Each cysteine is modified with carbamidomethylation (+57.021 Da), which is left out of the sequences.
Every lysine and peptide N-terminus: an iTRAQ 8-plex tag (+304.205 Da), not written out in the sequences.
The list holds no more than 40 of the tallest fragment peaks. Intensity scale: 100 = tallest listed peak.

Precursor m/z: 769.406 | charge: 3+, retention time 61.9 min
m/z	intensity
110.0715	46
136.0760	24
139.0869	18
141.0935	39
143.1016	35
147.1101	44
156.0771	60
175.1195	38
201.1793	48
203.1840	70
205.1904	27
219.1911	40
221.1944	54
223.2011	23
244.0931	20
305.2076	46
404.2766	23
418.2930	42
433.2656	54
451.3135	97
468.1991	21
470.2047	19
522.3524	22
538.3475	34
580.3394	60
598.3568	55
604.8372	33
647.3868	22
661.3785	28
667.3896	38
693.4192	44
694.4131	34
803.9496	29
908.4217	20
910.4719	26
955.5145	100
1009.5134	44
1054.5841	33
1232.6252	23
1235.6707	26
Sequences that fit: {"QFIFDVVNEGGESEK": "99%"}
Mods: only the fixed ones
Monoisotopic mass: 2305.2052 Da
Matched intensity: 30%
Cleavages seen: 8 of 14
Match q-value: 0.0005
Measured neutral mass: 2305.196 Da
Assignments: 244.0931: internal EGG, 433.2656: b(1), 451.3135: y(1), 580.3394: b(2), 667.3896: y(3), 693.4192: b(3), 910.4719: y(6), 955.5145: b(5), 1054.5841: b(6)

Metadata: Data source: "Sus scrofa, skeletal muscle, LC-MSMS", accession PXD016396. The sample material stems from Sus scrofa domesticus. Experimental condition: run type: fraction series; strain: Duroc x Landrace x Large White crossbred; material: longissimus dorsi skeletal muscle; multiplexed diets: control (1.31% lysine), lysine deficiency (0.83% lysine), lysine rescue, pooled reference; fraction: 10. The peptides result from digestion with trypsin. The instrument was Orbitrap Fusion, and the fragmentation method was HCD.